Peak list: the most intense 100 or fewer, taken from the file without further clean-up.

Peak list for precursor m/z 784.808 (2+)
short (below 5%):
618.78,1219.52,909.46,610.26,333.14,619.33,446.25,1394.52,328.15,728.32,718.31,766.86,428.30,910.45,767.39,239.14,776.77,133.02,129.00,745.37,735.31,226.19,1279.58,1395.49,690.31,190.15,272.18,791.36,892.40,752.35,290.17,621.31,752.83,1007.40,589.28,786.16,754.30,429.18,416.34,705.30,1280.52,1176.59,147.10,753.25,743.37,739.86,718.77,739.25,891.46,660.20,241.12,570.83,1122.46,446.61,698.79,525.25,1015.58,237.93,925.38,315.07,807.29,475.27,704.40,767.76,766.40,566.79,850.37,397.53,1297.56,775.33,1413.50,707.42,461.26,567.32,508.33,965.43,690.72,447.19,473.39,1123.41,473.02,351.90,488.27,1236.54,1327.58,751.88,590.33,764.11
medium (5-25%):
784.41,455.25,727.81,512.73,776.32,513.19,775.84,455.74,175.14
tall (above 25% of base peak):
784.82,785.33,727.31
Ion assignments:
175.14: y1
290.17: y2
446.25: y3
705.30: y6
909.46: y8
455.25: y8^2
512.73: y9^2
1236.54: y11
618.78: y11^2
698.79: y12^2
727.31: y13^2
333.14: b3
660.20: b6
807.29: b7
1123.41: b11
1279.58: b12
1394.52: b13
272.18: y2-H2O
428.30: y3-H2O
745.37: y7-NH3
891.46: y8-H2O
892.40: y8-NH3
1007.40: y9-NH3
1122.46: y10-NH3
1219.52: y11-NH3
315.07: b3-H2O
775.84: precursor-H2O^2
910.45: y8 13C
1280.52: b12 13C
1395.49: b13 13C
Top candidate: DGC(cam)PDDFGSGDRDR (confidence 0.99)
Chemical formula: C60H89N21O27S | Explained intensity: 27% | Backbone bonds with an ion: 10 of 13 | Source protein: AAA ATPase containing von Willebrand factor type A (VWA) domain (Nmar_1528, A9A4X0) | Protein positions: 117-130 | Measured neutral mass: 1567.601 Da

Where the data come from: Organism of origin: Nitrosopumilus maritimus SCM1. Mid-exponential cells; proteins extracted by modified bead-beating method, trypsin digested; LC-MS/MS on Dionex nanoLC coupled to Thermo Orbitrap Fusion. Recorded for this sample: strain: SCM1; material: whole cells; medium: trace metal clean medium with 1 mM ammonia. Proteolysis: trypsin. Instrument: Orbitrap Fusion. Fragment tolerance: 0.5 m/z.